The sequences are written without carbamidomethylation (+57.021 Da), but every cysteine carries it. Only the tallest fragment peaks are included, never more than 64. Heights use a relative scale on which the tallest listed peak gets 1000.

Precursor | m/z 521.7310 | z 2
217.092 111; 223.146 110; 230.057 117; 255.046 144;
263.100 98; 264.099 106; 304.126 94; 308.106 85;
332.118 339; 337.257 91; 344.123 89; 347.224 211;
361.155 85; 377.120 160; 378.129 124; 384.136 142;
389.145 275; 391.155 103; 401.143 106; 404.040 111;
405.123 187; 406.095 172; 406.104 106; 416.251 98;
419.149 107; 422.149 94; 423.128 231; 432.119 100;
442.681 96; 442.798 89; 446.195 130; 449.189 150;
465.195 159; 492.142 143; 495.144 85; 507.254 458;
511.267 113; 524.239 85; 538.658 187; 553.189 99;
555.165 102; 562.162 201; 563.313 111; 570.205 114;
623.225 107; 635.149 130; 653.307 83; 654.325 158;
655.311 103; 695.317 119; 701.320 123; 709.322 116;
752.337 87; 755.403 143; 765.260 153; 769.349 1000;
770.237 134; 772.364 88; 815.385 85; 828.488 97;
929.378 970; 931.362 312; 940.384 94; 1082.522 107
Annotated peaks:
y3 +SLK: 347.224
y4 +C: 507.254
y5 +F: 654.325
y6 +D: 769.349
y7 +C: 929.378
y7^2: 465.195
b3 +LCD: 389.145
b6-H2O: 765.260
a3: 361.155
internal-CDF: 423.128
Match: LCDFCSLK
Estimated confidence: 99%
Chemical formula: C44H71N11O14S2 | Calculated mass: 1041.4623 Da | Mass error: -14.3 ppm | Matched intensity: 36% | Backbone bonds with an ion: 5 of 7 | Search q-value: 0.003 | Peptide ends: one end was not made by the enzyme

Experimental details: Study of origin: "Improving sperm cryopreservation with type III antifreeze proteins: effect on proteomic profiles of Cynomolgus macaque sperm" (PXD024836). The sample: organism: Macaca fascicularis; material: sperm. Proteolysis was carried out with trypsin. Mass spectrometer: timsTOF Pro.